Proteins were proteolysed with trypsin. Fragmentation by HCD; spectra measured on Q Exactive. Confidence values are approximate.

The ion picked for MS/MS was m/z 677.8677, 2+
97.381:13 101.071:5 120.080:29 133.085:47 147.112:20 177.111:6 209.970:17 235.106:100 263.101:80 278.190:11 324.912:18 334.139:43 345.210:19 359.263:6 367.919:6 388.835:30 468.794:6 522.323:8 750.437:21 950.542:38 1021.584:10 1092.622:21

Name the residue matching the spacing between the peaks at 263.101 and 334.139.
They sit 71.038 apart, and that matches alanine (A) (residue mass 71.037).

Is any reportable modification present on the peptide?
No, there is none to report.

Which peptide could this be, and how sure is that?
DFAASLLDYVLK
ID confidence: 0.99
Not ruled out: n/a

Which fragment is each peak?
immonium F	120.08
y1	147.11
a2	235.11
b2	263.10
b3	334.14
y3	359.26
y4	522.32
y6	750.44
y8	950.54
y9	1021.58
y10	1092.62

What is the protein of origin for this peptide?
SAGA complex/transcription factor TFIID complex subunit TAF6 (TAF6, P53040), residues 348 to 359.

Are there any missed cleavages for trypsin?
No missed cleavages.